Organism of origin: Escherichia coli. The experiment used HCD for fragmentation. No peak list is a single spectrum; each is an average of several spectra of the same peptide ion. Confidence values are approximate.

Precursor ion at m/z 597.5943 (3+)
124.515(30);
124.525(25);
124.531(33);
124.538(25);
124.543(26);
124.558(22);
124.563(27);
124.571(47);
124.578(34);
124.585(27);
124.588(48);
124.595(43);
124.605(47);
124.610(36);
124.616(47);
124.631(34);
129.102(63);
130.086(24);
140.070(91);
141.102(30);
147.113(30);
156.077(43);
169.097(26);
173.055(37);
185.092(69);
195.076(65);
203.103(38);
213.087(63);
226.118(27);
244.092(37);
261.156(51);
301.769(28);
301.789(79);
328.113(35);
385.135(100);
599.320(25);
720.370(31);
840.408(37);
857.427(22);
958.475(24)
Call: E[-18.0106]TDGAM[+15.9949]TETHMQSLNK
Assignment confidence: 0.99
Chemical formula: C71H115N21O29S2 | Bonds covered: 8 of 15 | Source protein: DNA repair protein RecN (recN, P05824) | Organism: Escherichia coli | Order not fixed by the main ion series: E1-T2, A5-E8, M11-L14
Matched peaks: b4 (385.135); a2 (185.092); b2-H2O (195.076); y1-H2O (129.102); b2 (213.087); y2 (261.156); internal-DGA (244.092); y7-NH3 (840.408); b3 (328.113); y6 (720.370); y1 (147.113); y8 (958.475); y1-NH3 (130.086); y7 (857.427)